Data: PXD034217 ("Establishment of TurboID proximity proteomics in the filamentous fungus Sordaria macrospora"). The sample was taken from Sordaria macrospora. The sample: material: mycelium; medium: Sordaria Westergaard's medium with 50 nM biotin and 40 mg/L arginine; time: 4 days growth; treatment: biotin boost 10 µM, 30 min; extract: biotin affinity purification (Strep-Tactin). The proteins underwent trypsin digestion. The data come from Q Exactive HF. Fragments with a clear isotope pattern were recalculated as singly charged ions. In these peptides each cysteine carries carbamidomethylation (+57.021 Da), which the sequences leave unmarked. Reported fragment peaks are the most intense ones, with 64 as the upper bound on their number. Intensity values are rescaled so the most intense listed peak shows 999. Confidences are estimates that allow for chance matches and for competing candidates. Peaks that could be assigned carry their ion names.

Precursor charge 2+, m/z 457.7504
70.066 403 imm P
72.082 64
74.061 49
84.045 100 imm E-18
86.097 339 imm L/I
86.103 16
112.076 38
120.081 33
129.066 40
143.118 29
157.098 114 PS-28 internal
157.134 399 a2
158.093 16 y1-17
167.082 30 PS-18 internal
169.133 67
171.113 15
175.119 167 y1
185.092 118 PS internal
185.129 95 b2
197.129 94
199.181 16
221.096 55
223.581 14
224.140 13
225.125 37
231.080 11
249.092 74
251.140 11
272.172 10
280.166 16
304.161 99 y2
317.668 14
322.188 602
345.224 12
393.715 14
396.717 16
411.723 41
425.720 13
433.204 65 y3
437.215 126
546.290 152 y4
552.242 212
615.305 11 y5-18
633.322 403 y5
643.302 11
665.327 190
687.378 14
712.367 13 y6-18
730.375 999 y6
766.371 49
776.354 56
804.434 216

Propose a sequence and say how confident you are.
ALPSLEER
Certainty: 99%

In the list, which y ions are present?
y1, y2, y3, y4, y5 and y6.

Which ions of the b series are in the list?
b2.

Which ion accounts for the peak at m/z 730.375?
Peak at m/z 730.375, assigned y6: the last 6 residues (PSLEER), charge 1+.

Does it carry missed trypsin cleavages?
Count: 0.